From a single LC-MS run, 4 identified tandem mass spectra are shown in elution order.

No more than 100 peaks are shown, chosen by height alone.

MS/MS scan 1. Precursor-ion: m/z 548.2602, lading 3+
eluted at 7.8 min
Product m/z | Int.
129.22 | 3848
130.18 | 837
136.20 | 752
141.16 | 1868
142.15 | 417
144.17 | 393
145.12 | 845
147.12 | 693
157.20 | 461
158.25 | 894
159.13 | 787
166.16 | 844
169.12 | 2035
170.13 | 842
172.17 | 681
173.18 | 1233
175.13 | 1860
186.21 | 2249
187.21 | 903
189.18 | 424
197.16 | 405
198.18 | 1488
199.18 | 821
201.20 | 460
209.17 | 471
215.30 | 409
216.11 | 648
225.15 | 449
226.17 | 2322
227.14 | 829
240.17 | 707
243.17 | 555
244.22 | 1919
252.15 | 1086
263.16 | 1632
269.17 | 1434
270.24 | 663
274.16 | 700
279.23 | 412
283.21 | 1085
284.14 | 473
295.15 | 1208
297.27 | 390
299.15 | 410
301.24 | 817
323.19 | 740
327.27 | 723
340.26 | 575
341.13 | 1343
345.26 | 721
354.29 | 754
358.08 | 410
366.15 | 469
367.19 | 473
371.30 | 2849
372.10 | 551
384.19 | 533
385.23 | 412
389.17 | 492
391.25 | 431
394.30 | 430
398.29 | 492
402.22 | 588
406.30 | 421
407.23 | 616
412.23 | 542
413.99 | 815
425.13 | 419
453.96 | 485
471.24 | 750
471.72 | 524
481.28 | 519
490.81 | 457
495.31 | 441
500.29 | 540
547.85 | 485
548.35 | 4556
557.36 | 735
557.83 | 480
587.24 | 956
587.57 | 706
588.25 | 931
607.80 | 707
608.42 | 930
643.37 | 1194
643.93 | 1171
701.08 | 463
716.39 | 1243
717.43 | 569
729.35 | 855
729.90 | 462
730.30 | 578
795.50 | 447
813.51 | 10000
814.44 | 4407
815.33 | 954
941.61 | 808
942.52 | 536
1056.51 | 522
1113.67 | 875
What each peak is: b2-NH3 = 169.12, y1 = 175.13, b2 or y3^2+ = 186.21, b3-H2O = 225.15, b3-NH3 = 226.17, b3 = 243.17, y2 = 274.16, b4-NH3 = 341.13, y3-NH3 = 354.29, b4 = 358.08, y3 = 371.30, y8^2+ = 471.24, y4 = 500.29, y10^2+ = 557.36, b7 = 587.24, y11^2+ = 607.80, y12^2+ = 643.37, y6 = 716.39, y6 isotope = 717.43, y14^2+ = 729.35, y7 = 813.51, y7 isotope = 814.44, y8 = 941.61, y8 isotope = 942.52, y10 = 1113.67
Possible sequences:
#1 ANGDATGDKPESEPVR - confident, 99%
Bond coverage: 13 of 15

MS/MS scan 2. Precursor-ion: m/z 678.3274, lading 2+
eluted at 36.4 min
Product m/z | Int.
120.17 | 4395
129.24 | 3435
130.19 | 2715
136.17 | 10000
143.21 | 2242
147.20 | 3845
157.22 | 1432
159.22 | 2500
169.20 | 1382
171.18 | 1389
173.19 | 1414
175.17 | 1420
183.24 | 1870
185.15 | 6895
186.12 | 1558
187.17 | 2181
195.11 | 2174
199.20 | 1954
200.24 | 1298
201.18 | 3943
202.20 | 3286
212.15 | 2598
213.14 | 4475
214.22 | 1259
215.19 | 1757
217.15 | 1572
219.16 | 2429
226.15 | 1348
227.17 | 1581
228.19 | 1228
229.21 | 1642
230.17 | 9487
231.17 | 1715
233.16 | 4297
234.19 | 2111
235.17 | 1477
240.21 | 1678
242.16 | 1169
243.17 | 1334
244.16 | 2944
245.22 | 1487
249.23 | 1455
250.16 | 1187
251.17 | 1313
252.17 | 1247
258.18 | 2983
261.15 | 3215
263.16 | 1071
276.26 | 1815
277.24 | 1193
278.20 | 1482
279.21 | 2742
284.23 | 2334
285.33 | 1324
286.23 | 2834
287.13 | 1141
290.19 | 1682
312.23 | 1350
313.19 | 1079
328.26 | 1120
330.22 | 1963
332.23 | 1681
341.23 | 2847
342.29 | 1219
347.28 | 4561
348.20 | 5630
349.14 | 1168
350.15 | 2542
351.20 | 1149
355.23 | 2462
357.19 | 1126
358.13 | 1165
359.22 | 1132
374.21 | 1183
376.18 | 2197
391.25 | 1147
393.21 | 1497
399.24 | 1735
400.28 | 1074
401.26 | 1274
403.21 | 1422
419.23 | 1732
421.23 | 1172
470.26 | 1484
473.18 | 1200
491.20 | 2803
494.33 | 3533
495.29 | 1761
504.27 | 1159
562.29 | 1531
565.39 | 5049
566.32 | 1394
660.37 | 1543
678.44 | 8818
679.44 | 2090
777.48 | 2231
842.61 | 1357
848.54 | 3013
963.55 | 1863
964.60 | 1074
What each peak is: immonium F = 120.17, y1-H2O = 129.24, immonium Y = 136.17, y1 = 147.20, b2-H2O = 212.15, b2-NH3 = 213.14, b2 = 230.17, y2-H2O = 258.18, y2 = 276.26, y3-NH3 = 330.22, y3 = 347.28, b3-NH3 = 376.18, b3 = 393.21, b4-NH3 = 491.20, y4 = 494.33, b5-NH3 = 562.29, y5 = 565.39, y5 isotope = 566.32, b6-H2O = 660.37, y7 = 777.48, y8 = 848.54, y9 = 963.55, y9 isotope = 964.60
Possible sequences:
#1 DNYDAVIAFAEK - confident, 99%
Bond coverage: 9 of 11

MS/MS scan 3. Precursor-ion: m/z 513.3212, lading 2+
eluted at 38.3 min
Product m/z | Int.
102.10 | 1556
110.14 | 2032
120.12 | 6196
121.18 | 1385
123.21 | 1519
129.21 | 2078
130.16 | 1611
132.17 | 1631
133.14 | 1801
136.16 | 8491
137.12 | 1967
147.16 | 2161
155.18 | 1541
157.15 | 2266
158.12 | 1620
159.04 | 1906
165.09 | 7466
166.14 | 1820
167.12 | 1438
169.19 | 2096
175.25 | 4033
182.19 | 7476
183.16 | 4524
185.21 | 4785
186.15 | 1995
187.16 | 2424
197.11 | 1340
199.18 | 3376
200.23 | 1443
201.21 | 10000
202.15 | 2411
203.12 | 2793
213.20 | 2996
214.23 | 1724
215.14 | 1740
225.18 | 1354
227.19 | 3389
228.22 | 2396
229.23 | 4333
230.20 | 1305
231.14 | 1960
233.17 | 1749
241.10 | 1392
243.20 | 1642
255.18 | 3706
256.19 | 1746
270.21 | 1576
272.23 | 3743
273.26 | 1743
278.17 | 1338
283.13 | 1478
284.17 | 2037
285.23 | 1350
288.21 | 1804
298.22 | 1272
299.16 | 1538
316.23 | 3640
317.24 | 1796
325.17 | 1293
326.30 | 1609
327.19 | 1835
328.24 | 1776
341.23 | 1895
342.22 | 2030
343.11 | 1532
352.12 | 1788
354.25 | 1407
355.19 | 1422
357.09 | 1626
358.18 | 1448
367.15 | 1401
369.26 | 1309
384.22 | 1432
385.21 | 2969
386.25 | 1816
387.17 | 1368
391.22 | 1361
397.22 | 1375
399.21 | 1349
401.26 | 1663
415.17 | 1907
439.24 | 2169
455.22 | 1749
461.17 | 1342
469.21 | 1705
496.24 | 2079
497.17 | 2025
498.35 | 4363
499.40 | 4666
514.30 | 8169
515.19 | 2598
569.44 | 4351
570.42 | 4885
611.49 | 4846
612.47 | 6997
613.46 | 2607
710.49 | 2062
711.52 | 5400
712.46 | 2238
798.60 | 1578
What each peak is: y1-H2O = 157.15, y1 = 175.25, b2 = 203.12, y2 = 272.23, a3 = 288.21, b3-H2O = 298.22, b3 = 316.23, y3 = 385.21, b4-H2O = 397.22, b4 = 415.17, y4 = 498.35, y5 = 611.49, y6 = 710.49
Possible sequences:
#1 SDIVLIIPR - probable, 90%
Bond coverage: 7 of 8

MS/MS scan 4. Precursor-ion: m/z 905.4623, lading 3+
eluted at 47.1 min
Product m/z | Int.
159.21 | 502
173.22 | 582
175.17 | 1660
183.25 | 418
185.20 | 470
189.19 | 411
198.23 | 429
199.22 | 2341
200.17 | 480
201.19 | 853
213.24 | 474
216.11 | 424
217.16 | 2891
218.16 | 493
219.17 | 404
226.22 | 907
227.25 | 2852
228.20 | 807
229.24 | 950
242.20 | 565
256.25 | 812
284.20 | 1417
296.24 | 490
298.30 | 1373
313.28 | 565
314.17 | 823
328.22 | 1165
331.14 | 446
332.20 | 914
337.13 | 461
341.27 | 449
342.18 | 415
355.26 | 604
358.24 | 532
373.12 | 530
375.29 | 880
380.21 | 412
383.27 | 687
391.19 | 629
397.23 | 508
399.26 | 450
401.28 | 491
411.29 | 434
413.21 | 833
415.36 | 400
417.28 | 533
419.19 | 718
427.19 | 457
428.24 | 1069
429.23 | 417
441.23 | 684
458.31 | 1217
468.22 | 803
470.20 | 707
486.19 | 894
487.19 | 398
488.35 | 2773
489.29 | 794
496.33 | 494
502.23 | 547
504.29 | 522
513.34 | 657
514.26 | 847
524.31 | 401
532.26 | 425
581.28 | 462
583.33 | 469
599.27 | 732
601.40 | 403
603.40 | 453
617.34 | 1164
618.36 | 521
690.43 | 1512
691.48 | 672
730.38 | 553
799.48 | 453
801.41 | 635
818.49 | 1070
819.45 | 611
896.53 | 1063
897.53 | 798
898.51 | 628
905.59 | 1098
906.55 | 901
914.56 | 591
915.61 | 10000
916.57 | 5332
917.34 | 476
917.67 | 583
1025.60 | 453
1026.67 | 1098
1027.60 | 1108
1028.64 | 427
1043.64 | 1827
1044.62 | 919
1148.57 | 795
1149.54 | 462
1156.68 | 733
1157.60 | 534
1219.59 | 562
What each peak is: y1 = 175.17, a2 = 199.22, b2 = 227.25, b3 = 298.30, y3-NH3 = 358.24, y3 = 375.29, y4 = 488.35, y4 isotope = 489.29, b5 = 524.31, y5 = 603.40, y6 = 690.43, y6 isotope = 691.48, b8 = 799.48, y7 = 818.49, y7 isotope = 819.45, b9-H2O = 896.53, b9 = 914.56, y8 = 915.61, y8 isotope = 916.57, y9-H2O = 1025.60, y9-NH3 = 1026.67, b10 = 1027.60, b10 isotope = 1028.64, y9 = 1043.64, y9 isotope = 1044.62, y10 = 1156.68, y10 isotope = 1157.60
Possible sequences:
#1 LLAPESTSDLSTDDLLQPQSDISIR - confident, 99%
Bond coverage: 15 of 24

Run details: Species of origin: Apis mellifera. Recorded for this sample: material: hemocytes; extract: cell-surface tryptic shaving peptides. Digestion of the proteins employed trypsin. These are HCD spectra acquired on Orbitrap Exploris 240. The fragment scans are low resolution (about ±0.5 m/z).